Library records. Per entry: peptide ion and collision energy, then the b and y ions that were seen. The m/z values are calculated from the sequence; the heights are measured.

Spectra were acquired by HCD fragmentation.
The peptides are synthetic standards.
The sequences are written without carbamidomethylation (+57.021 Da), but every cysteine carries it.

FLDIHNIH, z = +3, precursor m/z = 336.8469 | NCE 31
156.077, 1000 y1
260.635, 700 y4^2
261.160, 20 b2
269.161, 170 y2
317.177, 170 y5^2
374.690, 140 y6^2
383.204, 360 y3
431.233, 50 y7^2
520.263, 370 y4
633.347, 60 y5
748.374, 60 y6

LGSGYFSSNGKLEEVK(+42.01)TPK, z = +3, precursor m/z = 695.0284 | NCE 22
147.113, 20 y1
171.113, 130 b2
244.166, 30 y2
258.145, 40 b3
315.166, 20 b4
345.213, 30 y3
478.230, 120 b5
606.306, 30 b12^2
625.298, 70 b6
670.828, 40 b13^2
686.378, 140 y12^2
729.894, 450 y13^2
743.430, 100 y6
803.428, 1000 y14^2
869.936, 40 b16^2
872.472, 40 y7
884.959, 310 y15^2
913.470, 320 y16^2
956.986, 590 y17^2
985.497, 680 y18^2

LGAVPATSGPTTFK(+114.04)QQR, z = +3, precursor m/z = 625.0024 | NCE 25
171.113, 50 b2
175.119, 10 y1
242.150, 190 b3
341.218, 80 b4
431.236, 20 y3
588.810, 20 y9^2
632.326, 20 y10^2
673.374, 20 y4
682.849, 40 y11^2
718.368, 30 y12^2
766.894, 1000 y13^2
816.429, 40 y14^2
820.442, 20 y5
851.947, 20 y15^2
880.458, 50 y16^2
921.490, 10 y6
1119.591, 30 y8
1176.612, 30 y9
1263.644, 20 y10

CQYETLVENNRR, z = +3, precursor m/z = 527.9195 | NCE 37
175.119, 180 y1
280.157, 110 y4^2
289.096, 180 b2
331.220, 20 y2
344.678, 40 y5^2
394.212, 80 y6^2
445.263, 20 y3
450.754, 160 y7^2
452.160, 30 b3
501.278, 480 y8^2
559.306, 40 y4
565.799, 450 y9^2
647.331, 1000 y10^2
688.349, 50 y5
711.360, 130 y11^2
787.417, 40 y6
900.501, 20 y7

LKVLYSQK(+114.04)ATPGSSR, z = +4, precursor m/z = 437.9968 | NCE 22
136.073, 110 Imm-Y
175.119, 20 y1
242.186, 90 b2
252.132, 1000 y5^2
262.151, 20 y2
302.656, 40 y6^2
309.205, 20 b5^2
341.255, 60 b3
349.183, 150 y3
352.721, 20 b6^2
378.195, 10 y10^3
382.561, 30 b9^3
406.204, 390 y4
416.243, 140 b10^3
416.750, 20 b7^2
432.549, 20 y11^3
454.339, 110 b4
459.244, 140 y8^2
467.601, 10 b12^3
503.257, 900 y5
523.273, 50 y9^2
525.623, 20 b14^3
537.819, 60 b8^2
545.965, 50 y14^3
566.789, 90 y10^2
573.338, 90 b9^2
604.305, 70 y6
617.402, 130 b5
623.861, 230 b10^2
648.321, 20 y11^2
675.342, 30 y7
704.434, 30 b6
832.493, 30 b7

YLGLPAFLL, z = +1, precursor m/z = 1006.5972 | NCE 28
245.186, 20 y2
277.155, 80 b2
334.176, 330 b3
392.254, 70 y3
447.260, 100 b4
544.313, 20 b5
560.344, 1000 y5
615.350, 90 b6
673.428, 40 y6
762.419, 250 b7
875.503, 80 b8

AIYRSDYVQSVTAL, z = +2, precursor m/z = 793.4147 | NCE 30
132.102, 120 y1
185.128, 70 b2
203.139, 260 y2
304.187, 250 y3
403.255, 30 y4
435.211, 80 b7^2
484.745, 150 b8^2
490.287, 20 y5
504.293, 50 b4
548.775, 280 b9^2
591.325, 20 b5
592.291, 340 b10^2
618.346, 20 y6
692.349, 280 b12^2
706.352, 200 b6
727.867, 30 b13^2
869.415, 560 b7
968.484, 1000 b8
1096.542, 660 b9
1183.574, 330 b10
1238.638, 10 y11
1282.643, 330 b11
1383.690, 90 b12
1401.701, 20 y12
1454.727, 20 b13

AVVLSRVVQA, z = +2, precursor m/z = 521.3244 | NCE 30
171.113, 870 b2
218.114, 230 y2
270.181, 430 b3
313.703, 40 b6^2
317.182, 40 y3
363.237, 20 b7^2
383.265, 30 b4
386.737, 20 y7^2
436.272, 30 y8^2
476.801, 20 b9^2
572.352, 80 y5
626.398, 80 b6
659.383, 700 y6
725.467, 180 b7
772.468, 950 y7
824.535, 490 b8
871.536, 1000 y8
952.594, 30 b9

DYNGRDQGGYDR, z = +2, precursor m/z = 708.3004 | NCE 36
175.119, 710 y1
279.098, 120 b2
290.146, 50 y2
361.149, 20 b6^2
393.140, 30 b3
450.162, 20 b4
453.209, 40 y3
483.723, 20 y8^2
510.231, 50 y4
512.234, 50 y9^2
567.252, 170 y5
569.255, 50 y10^2
606.263, 160 b5
650.787, 1000 y11^2
695.311, 410 y6
721.290, 310 b6
810.338, 200 y7
849.349, 60 b7
906.370, 30 b8
963.391, 130 b9
1126.455, 110 b10
1241.482, 230 b11

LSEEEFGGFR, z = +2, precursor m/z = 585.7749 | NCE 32
175.119, 150 y1
201.123, 350 b2
292.153, 30 y5^2
322.187, 50 y2
330.166, 70 b3
379.209, 130 y3
436.230, 770 y4
459.209, 50 b4
529.233, 10 y9^2
583.299, 950 y5
588.251, 20 b5
712.341, 740 y6
841.384, 830 y7
970.427, 840 y8
1057.458, 1000 y9

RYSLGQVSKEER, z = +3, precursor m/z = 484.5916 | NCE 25
175.119, 214 y1
281.153, 71 y4^2
289.158, 71 b5^2
304.162, 500 y2
324.669, 500 y5^2
353.188, 143 b6^2
374.203, 286 y6^2
402.722, 143 b7^2
407.204, 71 b3
433.204, 357 y3
446.238, 143 b8^2
466.743, 71 y8^2
520.288, 286 b4
561.299, 286 y4
574.807, 428 b10^2
577.309, 357 b5
639.328, 143 b11^2
648.331, 1000 y5
705.368, 714 b6
747.400, 214 y6
804.436, 214 b7
891.468, 71 b8

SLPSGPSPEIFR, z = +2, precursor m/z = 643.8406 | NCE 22
201.123, 20 b2
442.230, 10 b5
543.783, 1000 y10^2
845.452, 30 y7
902.473, 20 y8
989.505, 10 y9
1086.558, 40 y10

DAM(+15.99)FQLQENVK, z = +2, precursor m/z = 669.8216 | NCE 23
147.113, 333 y1
334.107, 1000 b3
489.267, 333 y4
576.790, 1000 y9^2
617.325, 667 y5
730.409, 1000 y6
858.468, 667 y7
1005.536, 1000 y8

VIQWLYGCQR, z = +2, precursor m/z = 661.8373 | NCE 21
175.119, 90 y1
213.160, 440 b2
303.178, 50 y2
341.218, 620 b3
398.692, 50 y6^2
463.208, 100 y3
520.230, 670 y4
527.298, 260 b4
555.761, 770 y8^2
612.303, 100 y9^2
640.382, 340 b5
683.293, 1000 y5
796.377, 570 y6
803.445, 180 b6
860.466, 60 b7
982.456, 860 y7
1110.515, 510 y8
1148.556, 40 b9